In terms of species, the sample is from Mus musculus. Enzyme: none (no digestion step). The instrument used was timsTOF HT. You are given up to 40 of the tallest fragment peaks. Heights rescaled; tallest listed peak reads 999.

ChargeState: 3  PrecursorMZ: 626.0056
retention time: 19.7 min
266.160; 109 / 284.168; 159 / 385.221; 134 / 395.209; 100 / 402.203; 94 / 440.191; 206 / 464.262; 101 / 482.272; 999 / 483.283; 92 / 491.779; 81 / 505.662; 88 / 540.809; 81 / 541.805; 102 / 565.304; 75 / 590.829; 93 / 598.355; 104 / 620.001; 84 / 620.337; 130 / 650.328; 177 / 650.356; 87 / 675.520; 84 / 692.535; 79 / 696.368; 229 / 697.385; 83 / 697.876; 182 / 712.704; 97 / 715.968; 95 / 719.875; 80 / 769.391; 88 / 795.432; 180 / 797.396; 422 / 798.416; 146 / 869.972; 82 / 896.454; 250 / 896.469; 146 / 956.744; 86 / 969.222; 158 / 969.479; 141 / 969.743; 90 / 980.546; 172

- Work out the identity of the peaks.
  - 385.22: y3 +THK
- 482.27: y4 +P
- 696.37: y6 +VD
- 795.43: y7 +V
- 980.55: y9 +GK
- 869.97: y16²⁺
- 440.19: b4
- 650.33: b6 +PL
- 797.40: b7 +F
- 896.47: b8 +V
- 590.83: b11²⁺ +GKV
- 697.88: b13²⁺ +VD
- 266.16: y2-H2O
- 464.26: y4-H2O
- 620.00: precursor-H2O³⁺
- 620.34: precursor-NH3³⁺

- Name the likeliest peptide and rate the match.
  - HSQSPLFVGKVVDPTHK | 99%

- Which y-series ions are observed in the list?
  y3, y4, y6, y7, y9 and y16.

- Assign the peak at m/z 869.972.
  Peak at m/z 869.972, assigned y16²⁺: the last 16 residues (SQSPLFVGKVVDPTHK), charge 2+.

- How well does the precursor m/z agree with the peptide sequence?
  With a calculated m/z of 626.0074, the error comes to -2.8 ppm.